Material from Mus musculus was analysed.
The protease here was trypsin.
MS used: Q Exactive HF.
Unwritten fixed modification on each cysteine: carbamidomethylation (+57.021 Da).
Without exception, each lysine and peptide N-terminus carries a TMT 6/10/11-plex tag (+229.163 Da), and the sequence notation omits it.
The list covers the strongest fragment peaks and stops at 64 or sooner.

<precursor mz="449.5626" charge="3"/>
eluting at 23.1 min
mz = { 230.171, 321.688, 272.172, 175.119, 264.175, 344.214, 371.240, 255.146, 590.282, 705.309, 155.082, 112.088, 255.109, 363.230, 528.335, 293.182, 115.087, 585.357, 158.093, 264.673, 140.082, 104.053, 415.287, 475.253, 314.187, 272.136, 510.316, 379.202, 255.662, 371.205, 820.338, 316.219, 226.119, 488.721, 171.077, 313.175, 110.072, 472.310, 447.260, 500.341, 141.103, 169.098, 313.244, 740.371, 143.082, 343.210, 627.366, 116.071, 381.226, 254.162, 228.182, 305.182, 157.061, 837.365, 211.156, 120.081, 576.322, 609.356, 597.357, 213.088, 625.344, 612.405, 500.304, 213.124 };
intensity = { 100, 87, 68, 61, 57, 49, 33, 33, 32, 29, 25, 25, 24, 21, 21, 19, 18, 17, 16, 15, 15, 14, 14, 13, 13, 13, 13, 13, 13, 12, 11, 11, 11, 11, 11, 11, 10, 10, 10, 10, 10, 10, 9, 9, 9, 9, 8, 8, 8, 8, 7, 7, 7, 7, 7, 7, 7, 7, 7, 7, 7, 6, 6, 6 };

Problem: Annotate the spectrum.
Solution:
imm(M)	104.05
imm(R-NH3)	112.09
y1-NH3	158.09
y1	175.12
cleaved tag	230.17
y2-H2O	254.16
y2-NH3	255.15
y4-NH3 2+	255.66
y4 2+	264.18
int DR	272.14
y2	272.17
y5-NH3 2+	313.18
a1	316.22
y5 2+	321.69
b1	344.21
int DRV	371.21
y3	371.24
y6 2+	379.20
a2	447.26
b2	475.25
b6 2+	488.72
y4-NH3	510.32
b3	590.28
y5-NH3	625.34
b4	705.31
y6-NH3	740.37
b5	820.34

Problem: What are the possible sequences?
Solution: NMDDDRVPR (0.99)

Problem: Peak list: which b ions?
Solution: b1, b2, b3, b4, b5 and b6.

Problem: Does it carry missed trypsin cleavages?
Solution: Missed cleavages: 1; C-terminal to R6.

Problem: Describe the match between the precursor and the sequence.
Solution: The calculated value is m/z 449.5610, and the resulting error is +3.6 ppm.

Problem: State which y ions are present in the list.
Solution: y1, y2, y3, y4, y5 and y6.